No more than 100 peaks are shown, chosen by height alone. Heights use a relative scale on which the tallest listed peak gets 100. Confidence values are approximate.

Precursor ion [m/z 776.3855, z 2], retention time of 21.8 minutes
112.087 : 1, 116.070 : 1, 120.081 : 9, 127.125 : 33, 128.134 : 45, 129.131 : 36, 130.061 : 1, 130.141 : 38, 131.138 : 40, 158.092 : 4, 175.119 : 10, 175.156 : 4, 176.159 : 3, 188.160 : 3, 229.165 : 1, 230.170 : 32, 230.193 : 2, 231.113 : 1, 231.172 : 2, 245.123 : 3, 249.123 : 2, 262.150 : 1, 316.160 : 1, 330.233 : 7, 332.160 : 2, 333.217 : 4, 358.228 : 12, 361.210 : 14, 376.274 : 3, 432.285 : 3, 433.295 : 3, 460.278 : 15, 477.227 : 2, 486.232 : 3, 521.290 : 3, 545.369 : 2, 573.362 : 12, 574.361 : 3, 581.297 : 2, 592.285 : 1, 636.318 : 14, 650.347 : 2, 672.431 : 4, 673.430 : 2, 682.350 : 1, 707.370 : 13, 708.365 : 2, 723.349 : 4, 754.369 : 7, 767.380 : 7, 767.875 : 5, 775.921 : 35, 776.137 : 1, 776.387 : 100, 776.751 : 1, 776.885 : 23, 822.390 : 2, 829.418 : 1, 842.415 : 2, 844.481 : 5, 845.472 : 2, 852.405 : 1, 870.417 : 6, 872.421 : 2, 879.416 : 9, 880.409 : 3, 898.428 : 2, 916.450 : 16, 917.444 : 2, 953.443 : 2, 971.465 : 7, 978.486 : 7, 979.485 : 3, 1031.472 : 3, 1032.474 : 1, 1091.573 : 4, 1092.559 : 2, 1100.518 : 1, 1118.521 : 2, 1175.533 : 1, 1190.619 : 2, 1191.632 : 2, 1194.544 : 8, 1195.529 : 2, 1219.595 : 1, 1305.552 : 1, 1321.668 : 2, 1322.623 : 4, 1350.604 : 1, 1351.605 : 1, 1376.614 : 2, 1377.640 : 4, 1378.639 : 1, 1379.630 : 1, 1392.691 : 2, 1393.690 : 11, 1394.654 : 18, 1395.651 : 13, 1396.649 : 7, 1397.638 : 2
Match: [TMT6plex]-QYDSFTFTASR
P(correct): 99%
Formula: C67[13C]4H103N16[15N]O22 | Theoretical neutral mass: 1550.7568 Da | Cleavages seen: 9 of 10 | Observed mass: 1550.756 Da
What each peak is: [(112.087, "imm R-NH3"), (120.081, "imm F"), (127.125, "reporter ion"), (128.134, "reporter ion"), (129.131, "reporter ion"), (130.141, "reporter ion"), (131.138, "reporter ion"), (158.092, "y1-NH3"), (175.119, "y1"), (230.170, "cleaved tag"), (231.172, "cleaved tag isotope"), (245.123, "y2-NH3"), (262.150, "y2"), (316.160, "y3-NH3"), (330.233, "a1"), (358.228, "b1"), (521.290, "b2"), (581.297, "y5"), (636.318, "b3"), (682.350, "y6"), (723.349, "b4"), (767.380, "prec-H2O++"), (767.875, "prec-H2O++ isotope"), (776.387, "prec++"), (776.885, "prec++ isotope"), (829.418, "y7"), (852.405, "b5-H2O"), (870.417, "b5"), (898.428, "y8-H2O"), (916.450, "y8"), (953.443, "b6-H2O"), (971.465, "b6"), (1031.472, "y9"), (1032.474, "y9 isotope"), (1100.518, "b7-H2O"), (1118.521, "b7"), (1194.544, "y10"), (1377.640, "b10"), (1378.639, "b10 isotope")]

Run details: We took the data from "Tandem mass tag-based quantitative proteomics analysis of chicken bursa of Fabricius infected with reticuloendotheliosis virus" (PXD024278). Sample source (organism): Gallus gallus. Sample details: strain: specific-pathogen-free chicken; material: bursa of Fabricius; fraction: 5. enzyme=trypsin. Instrument: Q Exactive Plus (fragmentation by HCD).